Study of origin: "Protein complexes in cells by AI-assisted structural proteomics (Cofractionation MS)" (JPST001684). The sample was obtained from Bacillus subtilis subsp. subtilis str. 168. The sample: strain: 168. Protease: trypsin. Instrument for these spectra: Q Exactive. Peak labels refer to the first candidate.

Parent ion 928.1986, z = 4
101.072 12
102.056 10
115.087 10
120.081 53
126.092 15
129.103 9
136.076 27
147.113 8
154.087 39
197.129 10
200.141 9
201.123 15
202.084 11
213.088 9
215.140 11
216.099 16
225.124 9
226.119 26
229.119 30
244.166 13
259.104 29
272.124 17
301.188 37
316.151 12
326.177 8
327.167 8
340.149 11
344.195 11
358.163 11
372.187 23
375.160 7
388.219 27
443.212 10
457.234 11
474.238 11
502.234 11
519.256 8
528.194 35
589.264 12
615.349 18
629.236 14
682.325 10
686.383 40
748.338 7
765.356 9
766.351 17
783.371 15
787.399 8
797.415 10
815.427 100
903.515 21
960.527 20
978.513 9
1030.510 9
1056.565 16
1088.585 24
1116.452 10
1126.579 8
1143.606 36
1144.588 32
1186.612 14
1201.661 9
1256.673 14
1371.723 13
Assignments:
147.113  y1+ +K
244.166  y2+ +P
301.188  y3+ +G
388.219  y4+ +S
615.349  y6+ +NL
686.383  y7+ +A
815.427  y8+ +E
1056.565  y10+ +QI
1143.606  y11+ +S
1256.673  y12+ +L
1371.723  y13+ +D
202.084  b2+ +SN
259.104  b3+ +G
372.187  b4+ +L
519.256  b5+ +F
682.325  b6+ +Y
783.371  b7+ +T
129.103  y1-H2O+
797.415  y8-H2O+
1126.579  y11-NH3+
502.234  b5-NH3+
765.356  b7-H2O+
766.351  b7-NH3+
344.195  a4+
201.123  LS internal
213.088  PD internal
216.099  SQ internal
226.119  PQ internal
229.119  VE internal
316.151  TDV internal
340.149  EID-H2O internal
358.163  EID internal
443.212  DVVE internal
474.238  PQFT internal
528.194  PDAED internal
589.264  PQFTD internal
101.072  immonium Q
102.056  immonium E
120.081  immonium F
136.076  immonium Y
Possible sequences:
1) SNGLFYTPDAEDPQFTDVVEIDLSQIEANLSGPK, 0.99
Mods: none; Molecular formula: C164H249N39O59; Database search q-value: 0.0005; Protein: Aconitate hydratase A (citB, P09339); Residues: 353-386; Measured neutral mass: 3708.765 Da